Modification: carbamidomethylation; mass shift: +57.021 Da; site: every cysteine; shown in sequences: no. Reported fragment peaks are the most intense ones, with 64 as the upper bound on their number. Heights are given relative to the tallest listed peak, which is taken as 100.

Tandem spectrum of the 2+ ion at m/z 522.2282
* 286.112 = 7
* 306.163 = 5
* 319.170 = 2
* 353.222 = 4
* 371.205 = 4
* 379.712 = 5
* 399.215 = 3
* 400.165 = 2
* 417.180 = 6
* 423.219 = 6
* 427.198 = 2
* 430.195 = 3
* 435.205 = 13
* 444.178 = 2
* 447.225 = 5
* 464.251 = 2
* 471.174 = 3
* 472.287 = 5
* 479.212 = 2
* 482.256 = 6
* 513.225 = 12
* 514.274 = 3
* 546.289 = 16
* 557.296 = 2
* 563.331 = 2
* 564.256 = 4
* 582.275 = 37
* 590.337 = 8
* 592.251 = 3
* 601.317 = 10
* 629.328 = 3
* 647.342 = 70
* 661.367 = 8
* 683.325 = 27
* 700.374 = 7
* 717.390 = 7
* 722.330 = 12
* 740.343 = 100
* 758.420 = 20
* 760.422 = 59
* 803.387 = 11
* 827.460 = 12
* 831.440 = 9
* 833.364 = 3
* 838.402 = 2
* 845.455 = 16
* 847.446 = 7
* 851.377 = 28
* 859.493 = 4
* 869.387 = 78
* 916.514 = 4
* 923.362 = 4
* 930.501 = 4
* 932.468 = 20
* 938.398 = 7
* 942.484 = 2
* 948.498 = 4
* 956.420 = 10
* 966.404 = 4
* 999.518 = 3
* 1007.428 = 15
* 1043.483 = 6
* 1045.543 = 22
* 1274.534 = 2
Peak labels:
740.343 y6
869.387 y7
582.275 y4
851.377 y7-H2O
683.325 y5
435.205 y3
513.225 parent-H2O^2+
722.330 y6-H2O
956.420 y8
306.163 y2
444.178 b5-H2O
Call: SSEGTFEMR (confidence 99%)
Chemical formula: C42H66N12O17S
Monoisotopic mass: 1042.4390 Da
Share of listed intensity explained: 42%
Bond coverage: 7 of 8
Observed mass: 1042.442 Da
Stretches of unproven order: M8-R9

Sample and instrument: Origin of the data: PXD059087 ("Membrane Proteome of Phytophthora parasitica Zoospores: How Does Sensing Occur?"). Species sampled: Phytophthora nicotianae. Digested with trypsin. The instrument was timsTOF Pro.